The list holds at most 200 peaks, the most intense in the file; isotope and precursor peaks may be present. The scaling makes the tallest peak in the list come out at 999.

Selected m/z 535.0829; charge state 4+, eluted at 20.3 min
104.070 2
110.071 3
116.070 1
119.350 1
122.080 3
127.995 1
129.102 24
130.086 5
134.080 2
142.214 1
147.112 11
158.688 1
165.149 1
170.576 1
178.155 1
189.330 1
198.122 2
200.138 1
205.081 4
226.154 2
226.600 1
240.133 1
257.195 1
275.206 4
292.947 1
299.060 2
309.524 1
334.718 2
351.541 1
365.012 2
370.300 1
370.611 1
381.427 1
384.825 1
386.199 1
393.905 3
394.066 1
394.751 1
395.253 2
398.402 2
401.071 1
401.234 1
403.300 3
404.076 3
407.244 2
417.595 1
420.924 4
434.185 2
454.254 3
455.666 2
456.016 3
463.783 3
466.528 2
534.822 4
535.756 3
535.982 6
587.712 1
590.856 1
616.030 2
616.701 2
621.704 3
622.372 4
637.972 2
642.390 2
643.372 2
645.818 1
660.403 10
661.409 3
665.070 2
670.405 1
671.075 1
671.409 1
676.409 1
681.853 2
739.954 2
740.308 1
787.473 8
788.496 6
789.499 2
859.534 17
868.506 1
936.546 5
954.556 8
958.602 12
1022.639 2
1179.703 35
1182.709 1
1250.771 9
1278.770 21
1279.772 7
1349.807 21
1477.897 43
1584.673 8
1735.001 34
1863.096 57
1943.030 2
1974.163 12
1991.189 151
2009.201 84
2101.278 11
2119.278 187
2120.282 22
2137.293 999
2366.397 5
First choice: RAGKVRGQTPKVAKQEKKK (confidence 0.90)
Modified residues: none
Formula: C92H169N33O25
Calculated monoisotopic mass: 2136.2967 Da
Precursor error: +2.7 ppm
Cleavages seen: 9 of 18
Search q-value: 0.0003
Fragment annotation: y1-H2O (129.102), y1-NH3 (130.086), b3-H2O(2+) (134.080), y1 (147.112), y2-H2O (257.195), y2 (275.206), b6(2+) (334.718), internal KQE (386.199), b11(3+) (393.905), y6(2+) (394.751), y10(3+) (395.253), y3 (403.300), b17(3+) (621.704), y5-H2O (642.390), y5-NH3 (643.372), y5 (660.403), y5 13C (661.409), y6 (788.496), y6 13C (789.499), y7 (859.534), b9-H2O (936.546), b9 (954.556), y8 (958.602), b11 (1179.703), a12 (1250.771), b12 (1278.770), b12 13C (1279.772), b13 (1349.807), b14 (1477.897), b16 (1735.001), b17 (1863.096), b18-NH3 (1974.163), b18 (1991.189), precursor (2137.293)

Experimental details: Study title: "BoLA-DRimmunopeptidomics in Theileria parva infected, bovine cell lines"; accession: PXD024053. Species: Bos taurus. Prep note: protease digestion skipped.